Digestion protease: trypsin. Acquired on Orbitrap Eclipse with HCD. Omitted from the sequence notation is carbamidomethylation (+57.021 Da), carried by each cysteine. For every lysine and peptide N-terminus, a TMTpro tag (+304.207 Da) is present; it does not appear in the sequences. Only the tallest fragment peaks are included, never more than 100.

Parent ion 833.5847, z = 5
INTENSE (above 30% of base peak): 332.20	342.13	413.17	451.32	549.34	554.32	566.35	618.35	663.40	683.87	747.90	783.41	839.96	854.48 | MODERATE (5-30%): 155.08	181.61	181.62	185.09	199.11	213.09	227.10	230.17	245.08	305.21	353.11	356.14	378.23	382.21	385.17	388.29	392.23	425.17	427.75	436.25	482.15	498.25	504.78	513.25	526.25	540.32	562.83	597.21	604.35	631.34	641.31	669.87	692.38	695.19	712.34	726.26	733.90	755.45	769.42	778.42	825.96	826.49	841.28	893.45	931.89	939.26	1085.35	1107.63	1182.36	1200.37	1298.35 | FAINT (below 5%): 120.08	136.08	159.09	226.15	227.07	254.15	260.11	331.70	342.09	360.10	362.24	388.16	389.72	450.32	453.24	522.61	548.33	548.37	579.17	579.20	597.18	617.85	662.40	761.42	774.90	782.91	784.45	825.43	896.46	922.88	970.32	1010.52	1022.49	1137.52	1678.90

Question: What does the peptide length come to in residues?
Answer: 32 residues.

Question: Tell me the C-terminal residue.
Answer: K (lysine).

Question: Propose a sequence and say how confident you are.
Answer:
1) MLPHAPGVQMQAIPEDAIPEES[Phospho]GDEDEDDPDK: 99%

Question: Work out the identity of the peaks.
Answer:
ion	m/z
int. PG	155.08
int. DP-CO	185.09
int. PE-CO	199.11
int. DP	213.09
int. ED-H2O	227.07
int. PE	227.10
int. ED	245.08
int. PGV	254.15
int. QM	260.11
whole tag	305.21
y3 2+	332.20
int. DED-H2O	342.09
int. PED	342.13
int. PEE	356.14
int. DED	360.10
int. PGVQ	382.21
int. QMQ	388.16
y4 2+	389.72
b4 2+	392.23
int. PEDA	413.17
b5 2+	427.75
b1	436.25
y1	451.32
b7 2+	504.78
int. PGVQM	513.25
int. PEDAI	526.25
y2-H2O	548.33
b2	549.34
b8 2+	554.32
y2	566.35
b9 2+	618.35
int. PGVQMQ	641.31
y3	663.40
b10 2+	683.87
int. PEES[Phospho]GD	695.19
b11 2+	747.90
b12-NH3 2+	774.90
y4	778.42
b12 2+	783.41
a5	826.49
b13 2+	839.96
b5	854.48
y5	893.45
y14-H3PO4 2+	931.89
b16 2+	1010.52
y6	1022.49
b8	1107.63
y7	1137.52
b13	1678.90

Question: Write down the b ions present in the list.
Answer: b1, b2, b4, b5, b7, b8, b9, b10, b11, b12, b13 and b16.

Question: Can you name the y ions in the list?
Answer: y1, y2, y3, y4, y5, y6 and y7.

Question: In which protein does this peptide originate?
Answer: Histone deacetylase 1 (HDAC1, Q13547), residues 372 to 403.

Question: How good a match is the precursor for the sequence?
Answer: The theoretical value, m/z 833.5850, yields a relative error of -0.3 ppm.